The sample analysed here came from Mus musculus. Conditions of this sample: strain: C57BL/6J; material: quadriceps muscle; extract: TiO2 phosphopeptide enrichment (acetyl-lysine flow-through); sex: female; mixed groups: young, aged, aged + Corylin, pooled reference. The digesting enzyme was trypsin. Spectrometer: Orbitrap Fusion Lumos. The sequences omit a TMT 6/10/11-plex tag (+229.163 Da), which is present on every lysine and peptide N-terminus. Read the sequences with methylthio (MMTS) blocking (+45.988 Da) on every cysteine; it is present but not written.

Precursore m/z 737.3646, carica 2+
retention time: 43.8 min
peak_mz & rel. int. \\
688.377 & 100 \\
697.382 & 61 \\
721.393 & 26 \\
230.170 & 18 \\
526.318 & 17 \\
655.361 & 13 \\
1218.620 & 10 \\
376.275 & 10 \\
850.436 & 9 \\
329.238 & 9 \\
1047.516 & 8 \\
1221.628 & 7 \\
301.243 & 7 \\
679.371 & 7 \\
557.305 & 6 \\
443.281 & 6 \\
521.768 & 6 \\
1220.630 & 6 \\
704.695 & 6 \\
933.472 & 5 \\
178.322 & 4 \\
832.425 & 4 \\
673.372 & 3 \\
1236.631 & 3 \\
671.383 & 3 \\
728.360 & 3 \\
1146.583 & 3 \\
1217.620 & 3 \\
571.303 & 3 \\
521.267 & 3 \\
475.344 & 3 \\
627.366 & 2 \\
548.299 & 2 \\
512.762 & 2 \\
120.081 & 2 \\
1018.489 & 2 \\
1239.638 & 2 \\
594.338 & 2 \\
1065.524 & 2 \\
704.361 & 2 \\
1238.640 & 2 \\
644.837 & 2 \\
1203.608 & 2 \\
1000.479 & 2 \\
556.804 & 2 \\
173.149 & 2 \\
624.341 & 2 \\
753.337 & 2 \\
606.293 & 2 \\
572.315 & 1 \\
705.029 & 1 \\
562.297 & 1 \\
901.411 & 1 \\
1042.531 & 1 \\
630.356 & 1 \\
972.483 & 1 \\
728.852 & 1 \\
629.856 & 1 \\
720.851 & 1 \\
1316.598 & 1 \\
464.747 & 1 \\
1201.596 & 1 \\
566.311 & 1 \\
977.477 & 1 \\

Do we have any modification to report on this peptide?
Yes (phosphorylation on T3).

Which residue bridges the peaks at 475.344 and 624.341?
Gap 148.997: cysteine (C) with methylthio (MMTS) blocking, residue mass 148.997.

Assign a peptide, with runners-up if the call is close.
VNT(+79.97)EPCVK - 99%

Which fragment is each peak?
230.170: whole tag
301.243: a1
329.238: b1
376.275: y1
443.281: b2
475.344: y2
526.318: b3-H3PO4
624.341: y3
655.361: b4-H3PO4
688.377: parent-H3PO4++
704.361: y4-NH3
721.393: y4
728.360: parent-H2O++
728.852: parent-NH3++
753.337: b4
832.425: y5-H2O
850.436: y5
901.411: b6-H3PO4
933.472: y6-H3PO4
1000.479: b7-H3PO4
1047.516: y7-H3PO4

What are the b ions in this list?
b1, b2 and b4.

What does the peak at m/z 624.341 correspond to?
The ion y3 gives the peak at m/z 624.341; it corresponds to the last 3 residues (CVK), charge 1+.

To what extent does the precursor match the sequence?
Computed m/z 737.3660, giving -1.9 ppm error.

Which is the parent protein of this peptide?
Titin (Ttn, A2ASS6), residues 30092 to 30099.